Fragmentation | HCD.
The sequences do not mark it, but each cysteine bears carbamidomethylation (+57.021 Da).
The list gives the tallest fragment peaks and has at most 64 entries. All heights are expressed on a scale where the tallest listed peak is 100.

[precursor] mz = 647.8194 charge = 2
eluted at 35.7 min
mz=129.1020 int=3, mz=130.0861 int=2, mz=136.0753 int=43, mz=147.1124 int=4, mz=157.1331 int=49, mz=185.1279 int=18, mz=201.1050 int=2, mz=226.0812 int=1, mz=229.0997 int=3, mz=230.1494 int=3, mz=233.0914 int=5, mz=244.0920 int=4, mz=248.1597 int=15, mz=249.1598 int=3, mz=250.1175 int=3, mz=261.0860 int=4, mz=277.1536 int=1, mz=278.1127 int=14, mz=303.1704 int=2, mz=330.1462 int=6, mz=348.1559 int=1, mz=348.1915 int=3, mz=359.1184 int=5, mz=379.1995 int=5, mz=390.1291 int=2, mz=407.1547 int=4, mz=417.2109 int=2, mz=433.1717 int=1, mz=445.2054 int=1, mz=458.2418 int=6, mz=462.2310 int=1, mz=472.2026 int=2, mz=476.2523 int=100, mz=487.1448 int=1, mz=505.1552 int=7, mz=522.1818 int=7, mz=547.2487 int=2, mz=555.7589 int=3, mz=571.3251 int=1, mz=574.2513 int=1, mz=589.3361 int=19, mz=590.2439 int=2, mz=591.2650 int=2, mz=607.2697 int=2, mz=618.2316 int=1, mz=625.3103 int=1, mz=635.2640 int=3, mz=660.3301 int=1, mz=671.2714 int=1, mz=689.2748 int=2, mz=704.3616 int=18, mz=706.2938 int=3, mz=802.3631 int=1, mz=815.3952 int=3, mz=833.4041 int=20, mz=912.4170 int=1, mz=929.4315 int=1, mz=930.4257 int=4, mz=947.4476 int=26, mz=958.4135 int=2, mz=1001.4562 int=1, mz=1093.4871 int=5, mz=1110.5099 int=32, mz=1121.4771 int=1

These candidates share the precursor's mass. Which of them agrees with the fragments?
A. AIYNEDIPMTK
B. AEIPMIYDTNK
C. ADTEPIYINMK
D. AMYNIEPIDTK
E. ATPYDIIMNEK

A
For the b and y ions, the match counts are 13 for A, 1 for B, 1 for C, 2 for D and 1 for E.

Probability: 99%
Peaks accounted for:
ion	m/z
y1-H2O	129.1020
y1-NH3	130.0861
imm Y	136.0753
y1	147.1124
a2	157.1331
b2	185.1279
internal PM-CO	201.1050
internal NE-H2O	226.0812
internal PM	229.0997
y2-H2O	230.1494
internal NE	244.0920
y2	248.1597
internal IY-CO	249.1598
internal YN-CO	250.1175
internal IY	277.1536
internal YN	278.1127
internal PMT	330.1462
b3	348.1915
internal NED	359.1184
y3	379.1995
internal YNE	407.1547
b4-NH3	445.2054
y4-H2O	458.2418
b4	462.2310
internal NEDI	472.2026
y4	476.2523
internal YNED	522.1818
y9-NH3++	547.2487
y9++	555.7589
y5-H2O	571.3251
b5-NH3	574.2513
y5	589.3361
b6-NH3	689.2748
y6	704.3616
b7-NH3	802.3631
y7-H2O	815.3952
y7	833.4041
y8-H2O	929.4315
y8-NH3	930.4257
y8	947.4476
y9-NH3	1093.4871
y9	1110.5099